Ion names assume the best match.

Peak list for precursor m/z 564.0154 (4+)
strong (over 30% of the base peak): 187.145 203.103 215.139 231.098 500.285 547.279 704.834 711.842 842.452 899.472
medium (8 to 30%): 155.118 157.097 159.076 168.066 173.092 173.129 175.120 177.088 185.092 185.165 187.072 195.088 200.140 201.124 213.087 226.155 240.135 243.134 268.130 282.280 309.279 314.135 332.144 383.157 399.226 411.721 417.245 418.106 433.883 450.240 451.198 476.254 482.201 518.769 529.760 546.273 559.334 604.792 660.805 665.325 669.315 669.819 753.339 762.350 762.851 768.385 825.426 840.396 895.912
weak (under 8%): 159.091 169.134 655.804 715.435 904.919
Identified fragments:
187.145	int(TI-CO)
203.103	a2
899.472	y8
231.098	b2
842.452	y7
215.139	int(TI)
547.279	y10++
704.834	y13++
762.851	y14++ isotope
825.426	y7-NH3
762.350	y14++
175.120	y1
314.135	b3-H2O
159.076	int(EG-CO)
187.072	int(EG)
604.792	y11++
332.144	b3
243.134	int(IE)
195.088	int(GH)
669.819	y12++ isotope
157.097	int(GV)
518.769	y9++
840.396	y16++
450.240	y8++
559.334	y4
213.087	b2-H2O
669.315	y12++
753.339	y14-H2O++
399.226	int(IEGV)
895.912	y17-H2O++
660.805	y12-NH3++
904.919	y17++
Hits:
#1 TETIEGVDAEDGHGPGEQQKR (confidence 0.99)
Explained intensity: 62%; Cleavages seen: 14 of 20; From protein: Complement factor B (CFB, P00751); Measured neutral mass: 2252.032 Da; Residues the ladder does not order: T1-E2, G6-V7, P15-E17, Q18-K20

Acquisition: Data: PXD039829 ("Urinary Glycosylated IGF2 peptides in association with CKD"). Source species: Homo sapiens. Sample details: material: urine; method: CE-MS/MS, Orbitrap Velos, positive mode, HCD. Protease: none.